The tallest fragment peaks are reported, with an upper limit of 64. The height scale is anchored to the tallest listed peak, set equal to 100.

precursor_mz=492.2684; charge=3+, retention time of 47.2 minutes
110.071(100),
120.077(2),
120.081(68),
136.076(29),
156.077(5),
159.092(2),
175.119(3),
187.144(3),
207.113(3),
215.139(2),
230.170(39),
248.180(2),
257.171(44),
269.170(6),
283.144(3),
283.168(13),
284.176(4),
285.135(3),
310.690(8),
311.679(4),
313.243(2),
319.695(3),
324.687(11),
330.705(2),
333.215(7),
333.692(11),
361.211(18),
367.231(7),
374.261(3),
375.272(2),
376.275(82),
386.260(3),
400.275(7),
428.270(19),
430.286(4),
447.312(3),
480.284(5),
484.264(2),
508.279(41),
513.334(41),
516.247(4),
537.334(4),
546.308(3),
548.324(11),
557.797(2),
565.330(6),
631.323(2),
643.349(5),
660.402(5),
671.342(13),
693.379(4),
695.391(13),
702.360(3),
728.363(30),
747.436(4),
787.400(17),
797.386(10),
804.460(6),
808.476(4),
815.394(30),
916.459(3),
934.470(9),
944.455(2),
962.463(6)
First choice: [+229.1629]-MFYGSFHK[+229.1629]
How sure: 99%
Mass error: -0.7 ppm; Backbone bonds with an ion: 7 of 7; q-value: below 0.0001; From protein: Collagen alpha-1(XIV) chain (Col14a1, Q80X19); Taxon: Mus musculus; Stretches of unproven order: none
Fragment assignments:
110.071(100) [H immonium],
120.077(2) [n/a],
120.081(68) [F immonium],
136.076(29) [Y immonium],
156.077(5) [n/a],
159.092(2) [n/a],
175.119(3) [n/a],
187.144(3) [n/a],
207.113(3) [n/a],
215.139(2) [n/a],
230.170(39) [cleaved tag],
248.180(2) [n/a],
257.171(44) [y2++],
269.170(6) [n/a],
283.144(3) [n/a],
283.168(13) [n/a],
284.176(4) [n/a],
285.135(3) [internal FH],
310.690(8) [n/a],
311.679(4) [n/a],
313.243(2) [n/a],
319.695(3) [n/a],
324.687(11) [n/a],
330.705(2) [y3++],
333.215(7) [a1],
333.692(11) [n/a],
361.211(18) [b1],
367.231(7) [n/a],
374.261(3) [n/a],
375.272(2) [n/a],
376.275(82) [y1],
386.260(3) [n/a],
400.275(7) [n/a],
428.270(19) [n/a],
430.286(4) [n/a],
447.312(3) [n/a],
480.284(5) [a2],
484.264(2) [y6++],
508.279(41) [b2],
513.334(41) [y2],
516.247(4) [n/a],
537.334(4) [n/a],
546.308(3) [n/a],
548.324(11) [n/a],
557.797(2) [y7++],
565.330(6) [n/a],
631.323(2) [n/a],
643.349(5) [a3],
660.402(5) [y3],
671.342(13) [b3],
693.379(4) [n/a],
695.391(13) [n/a],
702.360(3) [n/a],
728.363(30) [b4],
747.436(4) [y4],
787.400(17) [a5],
797.386(10) [b5-H2O],
804.460(6) [y5],
808.476(4) [n/a],
815.394(30) [b5],
916.459(3) [n/a],
934.470(9) [a6],
944.455(2) [b6-H2O],
962.463(6) [b6]

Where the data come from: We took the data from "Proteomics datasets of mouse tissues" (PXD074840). Sampled organism(s): Mus musculus. Recorded for this sample: strain: C57BL/6N; sex: male and female mixed in TMT set. The digestion used trypsin. Data were collected with HCD fragmentation on Orbitrap Exploris 240.